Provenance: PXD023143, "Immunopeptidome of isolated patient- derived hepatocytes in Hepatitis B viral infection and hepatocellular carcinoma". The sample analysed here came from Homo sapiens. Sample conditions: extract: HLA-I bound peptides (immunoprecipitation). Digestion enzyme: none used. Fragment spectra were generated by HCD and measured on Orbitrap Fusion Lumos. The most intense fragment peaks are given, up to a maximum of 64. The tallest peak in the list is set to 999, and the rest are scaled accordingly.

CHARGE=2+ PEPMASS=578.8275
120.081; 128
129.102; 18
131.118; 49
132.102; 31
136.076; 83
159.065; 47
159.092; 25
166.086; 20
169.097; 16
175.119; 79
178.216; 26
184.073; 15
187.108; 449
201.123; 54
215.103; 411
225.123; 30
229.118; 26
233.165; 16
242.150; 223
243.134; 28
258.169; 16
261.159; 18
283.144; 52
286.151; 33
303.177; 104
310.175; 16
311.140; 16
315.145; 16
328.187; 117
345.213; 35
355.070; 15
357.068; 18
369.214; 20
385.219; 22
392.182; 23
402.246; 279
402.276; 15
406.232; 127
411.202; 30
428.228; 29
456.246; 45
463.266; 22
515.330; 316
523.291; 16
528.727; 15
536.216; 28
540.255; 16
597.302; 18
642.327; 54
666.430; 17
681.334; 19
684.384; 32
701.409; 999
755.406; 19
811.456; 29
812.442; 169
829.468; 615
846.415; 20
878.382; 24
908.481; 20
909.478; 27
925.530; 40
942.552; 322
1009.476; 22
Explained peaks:
immonium W: 159.092
y(1): 175.119
a(2): 187.108
b(2): 215.103
internal LQ: 242.150
y(4)^2: 258.169
y(2)-NH3: 286.151
y(2): 303.177
b(3)-H2O: 310.175
internal QW: 315.145
b(3): 328.187
y(3)-NH3: 385.219
y(3): 402.246
internal LQW: 428.228
b(4): 456.246
y(7)-NH3^2: 463.266
y(4): 515.330
b(5): 642.327
y(5)-NH3: 684.384
y(5): 701.409
b(6): 755.406
y(6)-NH3: 812.442
y(6): 829.468
y(7)-NH3: 925.530
y(7): 942.552
Top hit: DVLQWIVQR [0.99]
Mods: none | Theoretical neutral mass: 1155.6400 Da | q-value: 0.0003 | Source protein: Regulator of G-protein signaling 9 (RGS9, O75916) | Location: 54-62 | Protein's organism: Homo sapiens | Observed mass: 1155.640 Da | Stretches of unproven order: D1-V2